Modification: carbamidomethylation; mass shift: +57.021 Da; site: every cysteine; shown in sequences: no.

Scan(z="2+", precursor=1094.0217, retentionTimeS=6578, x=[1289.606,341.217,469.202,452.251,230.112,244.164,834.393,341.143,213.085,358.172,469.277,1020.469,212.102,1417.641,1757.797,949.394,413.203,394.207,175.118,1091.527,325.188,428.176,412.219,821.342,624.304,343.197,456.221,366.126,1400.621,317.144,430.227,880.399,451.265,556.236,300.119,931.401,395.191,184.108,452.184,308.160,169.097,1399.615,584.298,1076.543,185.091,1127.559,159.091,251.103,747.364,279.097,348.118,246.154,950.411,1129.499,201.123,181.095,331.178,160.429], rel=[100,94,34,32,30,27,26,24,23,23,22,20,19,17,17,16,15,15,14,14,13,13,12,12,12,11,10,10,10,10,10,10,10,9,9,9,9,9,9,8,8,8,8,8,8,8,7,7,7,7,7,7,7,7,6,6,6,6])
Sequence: QTLSPDQQPTAWSYDQPPK (99%)
Chemical formula: C97H143N25O33
Theoretical neutral mass: 2186.0280 Da
Mass error: +0.4 ppm
Explained intensity: 75%
Backbone bonds with an ion: 12 of 18
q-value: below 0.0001
Protein: Phosphatidylinositol 3,4,5-trisphosphate 5-phosphatase 1 (INPP5D, Q92835)
Organism: Homo sapiens
Residues whose order the peaks leave open: Q1-T2, P5-Q8, P9-T10, P18-K19
Assignments: imm. W (159.091), internal SP (185.091), internal LS (201.123), b2-H2O (212.102), b2-NH3 (213.085), b2 (230.112), y2 (244.164), internal SY (251.103), internal YD (279.097), internal SPD (300.119), b3-H2O (325.188), internal PDQ (341.143), y3 (341.217), b3 (343.197), internal SYD-H2O (348.118), internal SYD (366.126), b4-H2O (412.219), b4-NH3 (413.203), internal SPDQ (428.176), b4 (430.227), y4-H2O (451.265), y4-NH3 (452.251), internal PTAW (456.221), internal PDQQ (469.202), y4 (469.277), y5 (584.298), b6-H2O (624.304), y6 (747.364), y7 (834.393), b8-H2O (880.399), y8 (1020.469), y9 (1091.527), y11 (1289.606), y12-NH3 (1400.621), y15 (1757.797)

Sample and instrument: The sample derives from Homo sapiens. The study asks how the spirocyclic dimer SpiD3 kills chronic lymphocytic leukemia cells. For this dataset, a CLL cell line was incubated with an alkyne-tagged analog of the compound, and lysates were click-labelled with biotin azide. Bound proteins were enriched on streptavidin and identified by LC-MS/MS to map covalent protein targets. Conditions of this sample: strain: OSU-CLL; material: cells; treatment: alkyne-tagged analog 19; time: 2 h; extract: click-chemistry biotin azide streptavidin pull-down, tryptic digest. Digestion enzyme: trypsin. Note that the data were acquired on Orbitrap Fusion Lumos with HCD fragmentation.